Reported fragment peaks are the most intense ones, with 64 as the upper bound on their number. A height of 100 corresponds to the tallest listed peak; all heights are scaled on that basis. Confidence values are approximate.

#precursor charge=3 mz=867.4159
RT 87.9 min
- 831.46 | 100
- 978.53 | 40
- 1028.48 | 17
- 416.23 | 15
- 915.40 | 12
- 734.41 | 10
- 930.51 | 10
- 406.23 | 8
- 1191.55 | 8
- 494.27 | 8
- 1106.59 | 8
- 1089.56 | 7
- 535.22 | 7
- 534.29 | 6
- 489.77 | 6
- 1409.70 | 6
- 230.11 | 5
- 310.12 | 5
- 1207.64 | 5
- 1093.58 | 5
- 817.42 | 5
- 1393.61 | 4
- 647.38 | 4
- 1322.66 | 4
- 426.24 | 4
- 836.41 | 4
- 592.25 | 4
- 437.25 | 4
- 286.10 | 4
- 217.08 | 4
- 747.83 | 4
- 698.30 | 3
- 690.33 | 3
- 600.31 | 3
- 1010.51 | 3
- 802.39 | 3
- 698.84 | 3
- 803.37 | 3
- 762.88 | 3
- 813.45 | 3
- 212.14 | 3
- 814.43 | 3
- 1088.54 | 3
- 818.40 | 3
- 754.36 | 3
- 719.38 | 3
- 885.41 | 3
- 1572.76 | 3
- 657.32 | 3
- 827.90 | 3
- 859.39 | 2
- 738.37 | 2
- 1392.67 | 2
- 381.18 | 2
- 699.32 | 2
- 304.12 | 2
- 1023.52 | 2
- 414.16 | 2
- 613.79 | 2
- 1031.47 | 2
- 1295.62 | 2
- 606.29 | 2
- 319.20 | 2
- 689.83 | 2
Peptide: KT(ph)PQGPPEIYSDTQFPSLQSTAK
Reliability: confident
Could also be: nothing close
Mods: phosphorylation on T2
Precursor error: +2.0 ppm
Intensity explained: 87%
Backbone bonds with an ion: 16 of 22
From protein: Protein CDV3 homolog (CDV3, Q9UKY7)
Residues whose order the peaks leave open: K1-T2, P3-Q4, P6-E8, T21-K23
Annotated peaks: b2-98 at 212.14, internal-DT at 217.08, internal-TQ at 230.11, internal-SDT-18 at 286.10, internal-SDT at 304.12, b2 at 310.12, y3 at 319.20, internal-GPPE at 381.18, y4 at 406.23, y8^2+ at 416.23, internal-PSLQ at 426.24, b4-98 at 437.25, y9^2+ at 489.77, b5-98 at 494.27, y5 at 534.29, b4 at 535.22, b5 at 592.25, internal-PQGPPE at 606.29, y6 at 647.38, b13-98^2+ at 698.84, y7 at 734.41, b13^2+ at 747.83, b14-98^2+ at 762.88, y8-18 at 813.45, y8-17 at 814.43, b8-98 at 817.42, y8 at 831.46, b15-98^2+ at 836.41, b15^2+ at 885.41, b8 at 915.40, b9-98 at 930.51, y9 at 978.53, b9 at 1028.48, y20-18^2+ at 1088.54, y10-17 at 1089.56, b10-98 at 1093.58, y10 at 1106.59, b10 at 1191.55, y11 at 1207.64, b12-98 at 1295.62, y12 at 1322.66, y13-17 at 1392.67, b12 at 1393.61, y13 at 1409.70, y14 at 1572.76

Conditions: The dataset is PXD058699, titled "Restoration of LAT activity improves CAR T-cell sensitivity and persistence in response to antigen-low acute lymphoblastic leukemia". organism=Homo sapiens. Experimental condition: strain: Jurkat (CD22BBz CAR clone) co-incubated with NALM6; material: cells; time: 15 min co-incubation; extract: phosphopeptides (TiO2 and Fe-NTA enrichment); fraction: high pH fraction 11. Cleaved with trypsin. MS2 spectra: HCD, acquired on Q Exactive HF-X.